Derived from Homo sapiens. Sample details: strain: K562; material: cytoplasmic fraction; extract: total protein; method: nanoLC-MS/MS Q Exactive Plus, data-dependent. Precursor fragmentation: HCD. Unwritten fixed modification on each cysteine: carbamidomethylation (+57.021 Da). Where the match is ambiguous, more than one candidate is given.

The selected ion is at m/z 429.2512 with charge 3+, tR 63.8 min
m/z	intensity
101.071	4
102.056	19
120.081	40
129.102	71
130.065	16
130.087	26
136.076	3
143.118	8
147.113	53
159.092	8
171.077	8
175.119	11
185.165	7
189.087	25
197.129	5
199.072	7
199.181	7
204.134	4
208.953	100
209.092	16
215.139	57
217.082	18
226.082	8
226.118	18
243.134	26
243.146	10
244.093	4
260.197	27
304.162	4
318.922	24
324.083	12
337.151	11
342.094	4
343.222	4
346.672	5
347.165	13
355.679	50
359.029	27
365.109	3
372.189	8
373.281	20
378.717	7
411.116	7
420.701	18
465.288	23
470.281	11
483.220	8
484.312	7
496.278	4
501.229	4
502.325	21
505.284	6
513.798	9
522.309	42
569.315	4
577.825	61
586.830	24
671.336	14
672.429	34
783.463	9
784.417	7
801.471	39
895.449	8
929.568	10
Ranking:
1. LENKEGLELLK [firm, 99%]
Elemental formula: C57H100N14O19
Monoisotopic mass: 1284.7289 Da
Precursor mass error: +2.2 ppm
Protein match: Alpha-enolase (ENO1, P06733)
Residues: 218-228
Marked peaks: 129.102 y1-H2O, 577.825 y10-H2O^2, 215.139 a2, 147.113 y1, 522.309 y9^2, 801.471 y7, 672.429 y6, 260.197 y2, 243.134 b2, 130.087 y1-NH3, 586.830 y10^2, 465.288 y8^2, 502.325 y4, 373.281 y3, 102.056 E immonium, 671.336 b6, 243.146 internal NK, 929.568 y8, 513.798 y9-NH3^2, 783.463 y7-H2O, 895.449 b8-H2O, 226.082 internal EN-H2O, 372.189 internal ENK, 484.312 y4-H2O, 784.417 b7, 501.229 internal ENKE, 244.093 internal EN